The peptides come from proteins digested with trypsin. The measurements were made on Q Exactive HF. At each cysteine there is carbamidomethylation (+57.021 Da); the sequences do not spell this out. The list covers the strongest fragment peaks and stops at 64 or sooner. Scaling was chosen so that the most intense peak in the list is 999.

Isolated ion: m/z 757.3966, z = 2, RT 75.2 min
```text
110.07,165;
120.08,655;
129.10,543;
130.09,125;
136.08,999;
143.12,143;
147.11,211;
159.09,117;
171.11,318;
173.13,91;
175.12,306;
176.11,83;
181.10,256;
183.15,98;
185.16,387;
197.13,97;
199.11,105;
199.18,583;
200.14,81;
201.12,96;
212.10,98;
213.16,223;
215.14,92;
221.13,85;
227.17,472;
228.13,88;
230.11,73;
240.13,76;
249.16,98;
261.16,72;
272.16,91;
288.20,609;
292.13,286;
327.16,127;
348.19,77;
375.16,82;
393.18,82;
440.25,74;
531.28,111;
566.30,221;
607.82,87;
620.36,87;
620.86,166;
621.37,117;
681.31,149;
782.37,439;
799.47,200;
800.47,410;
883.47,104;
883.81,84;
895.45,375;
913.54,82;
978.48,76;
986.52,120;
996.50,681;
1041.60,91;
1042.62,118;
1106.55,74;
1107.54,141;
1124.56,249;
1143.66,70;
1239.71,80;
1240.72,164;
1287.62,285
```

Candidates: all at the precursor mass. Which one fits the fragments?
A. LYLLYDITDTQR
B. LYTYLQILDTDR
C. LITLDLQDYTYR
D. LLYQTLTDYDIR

D, LLYQTLTDYDIR. b and y ions matched: 2 for A, 1 for B, 3 for C and 10 for D.

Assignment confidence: 0.99
Peaks accounted for: imm Y 136.08 | y1 175.12 | int TL-H2O 197.13 | a2 199.18 | int QT-H2O 212.10 | int TL 215.14 | b2 227.17 | int QT 230.11 | y2 288.20 | int YQ 292.13 | int YQT-H2O 375.16 | int YQT 393.18 | y4 566.30 | y5 681.31 | y6 782.37 | y7 895.45 | y8-H2O 978.48 | y8 996.50 | y9-H2O 1106.55 | y9-NH3 1107.54 | y9 1124.56 | y10 1287.62